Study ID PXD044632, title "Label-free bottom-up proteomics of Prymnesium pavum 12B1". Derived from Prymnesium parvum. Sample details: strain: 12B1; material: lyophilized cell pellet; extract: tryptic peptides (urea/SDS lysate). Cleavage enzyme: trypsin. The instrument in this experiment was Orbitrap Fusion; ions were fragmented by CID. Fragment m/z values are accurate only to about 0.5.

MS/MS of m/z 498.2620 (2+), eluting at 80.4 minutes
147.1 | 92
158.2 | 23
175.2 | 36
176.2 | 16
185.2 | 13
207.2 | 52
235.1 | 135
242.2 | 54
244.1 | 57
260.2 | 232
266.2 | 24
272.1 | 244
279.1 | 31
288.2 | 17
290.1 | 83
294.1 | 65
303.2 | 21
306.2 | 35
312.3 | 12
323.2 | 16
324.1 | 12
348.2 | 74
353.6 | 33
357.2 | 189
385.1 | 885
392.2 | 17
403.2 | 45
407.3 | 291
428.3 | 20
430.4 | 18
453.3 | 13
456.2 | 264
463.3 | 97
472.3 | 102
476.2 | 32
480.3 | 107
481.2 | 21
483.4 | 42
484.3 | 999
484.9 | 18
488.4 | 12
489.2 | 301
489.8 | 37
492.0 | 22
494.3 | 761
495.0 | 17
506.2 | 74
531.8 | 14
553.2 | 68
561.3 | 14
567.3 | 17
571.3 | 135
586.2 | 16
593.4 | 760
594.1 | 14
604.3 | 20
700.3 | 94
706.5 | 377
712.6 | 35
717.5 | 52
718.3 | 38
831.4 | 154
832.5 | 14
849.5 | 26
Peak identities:
147.1,y1
260.2,y2
407.3,y3
494.3,y4
593.4,y5
706.5,y6
290.1,b2
403.2,b3
242.2,y2-H2O
476.2,y4-H2O
272.1,b2-H2O
385.1,b3-H2O
484.3,b4-H2O
571.3,b5-H2O
831.4,b7-H2O
489.2,prec-H2O++
832.5,b7-H2O iso1
Peptide: EC[Carbamidomethyl]IVSFIK
Certainty: confident
Chemical formula: C45H74N10O13S
Bond coverage: 6 of 7
Source protein: Clathrin heavy chain (AB1Y20_005212, A0AB34J4Q6)
Stretches of unproven order: E1-C2